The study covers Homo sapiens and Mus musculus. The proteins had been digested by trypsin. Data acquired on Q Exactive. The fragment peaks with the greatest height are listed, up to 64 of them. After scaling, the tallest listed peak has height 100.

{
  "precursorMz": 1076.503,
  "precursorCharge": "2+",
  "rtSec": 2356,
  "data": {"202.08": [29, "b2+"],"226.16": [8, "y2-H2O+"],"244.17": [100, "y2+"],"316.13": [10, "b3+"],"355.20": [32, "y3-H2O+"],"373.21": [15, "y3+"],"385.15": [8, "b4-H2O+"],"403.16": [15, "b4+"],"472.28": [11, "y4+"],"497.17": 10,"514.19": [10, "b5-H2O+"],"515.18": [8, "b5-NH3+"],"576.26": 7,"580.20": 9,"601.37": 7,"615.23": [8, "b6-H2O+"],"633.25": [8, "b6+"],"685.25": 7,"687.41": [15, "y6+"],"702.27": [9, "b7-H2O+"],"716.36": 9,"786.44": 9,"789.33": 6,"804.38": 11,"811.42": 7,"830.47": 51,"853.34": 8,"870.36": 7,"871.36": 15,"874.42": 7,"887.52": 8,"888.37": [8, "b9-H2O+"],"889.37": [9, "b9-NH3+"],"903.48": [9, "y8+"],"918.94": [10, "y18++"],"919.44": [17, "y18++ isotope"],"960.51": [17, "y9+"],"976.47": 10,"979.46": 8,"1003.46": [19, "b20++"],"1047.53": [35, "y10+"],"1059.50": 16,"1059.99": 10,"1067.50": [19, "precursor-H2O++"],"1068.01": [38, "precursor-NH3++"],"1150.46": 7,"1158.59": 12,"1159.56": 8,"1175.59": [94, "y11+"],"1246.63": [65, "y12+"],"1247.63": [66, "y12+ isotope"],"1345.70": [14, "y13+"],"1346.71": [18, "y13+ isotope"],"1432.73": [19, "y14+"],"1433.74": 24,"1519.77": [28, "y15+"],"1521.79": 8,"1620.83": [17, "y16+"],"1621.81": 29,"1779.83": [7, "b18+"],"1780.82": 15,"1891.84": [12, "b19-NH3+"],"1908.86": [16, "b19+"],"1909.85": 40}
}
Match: SNNSETSSVAQSGSESKVEPK
Assignment confidence: confident, 99%
Calculated monoisotopic mass: 2150.9927 Da
Share of listed intensity explained: 69%
Cleavages seen: 17 of 20